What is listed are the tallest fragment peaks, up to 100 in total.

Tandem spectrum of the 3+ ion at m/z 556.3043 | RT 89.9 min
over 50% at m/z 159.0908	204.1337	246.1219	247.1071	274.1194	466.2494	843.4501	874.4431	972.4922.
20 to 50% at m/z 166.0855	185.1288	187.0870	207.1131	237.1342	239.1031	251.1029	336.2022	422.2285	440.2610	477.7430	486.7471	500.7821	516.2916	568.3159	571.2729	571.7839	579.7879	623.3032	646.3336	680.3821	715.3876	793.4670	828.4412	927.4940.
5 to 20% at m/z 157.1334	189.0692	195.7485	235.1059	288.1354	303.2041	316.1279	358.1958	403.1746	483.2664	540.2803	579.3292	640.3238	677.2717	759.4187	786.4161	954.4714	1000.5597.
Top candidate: MGVSSGLELITLPHGR
Probability: 90%
PTMs: none
Chemical formula: C72H123N21O22S
Calculated monoisotopic mass: 1665.8872 Da
Observed mass: 1665.891 Da
Residues whose order the peaks leave open: M1-G2, S4-L9, P13-R16
Assignments:
874.44: b9
466.25: y4
680.38: y6
793.47: y7
759.42: y15-H2O++
579.33: y5
189.07: b2
288.14: b3

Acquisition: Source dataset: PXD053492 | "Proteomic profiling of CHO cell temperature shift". The sample was obtained from Cricetulus griseus. Peptides were generated by digestion with trypsin. Setup: Orbitrap Eclipse, HCD.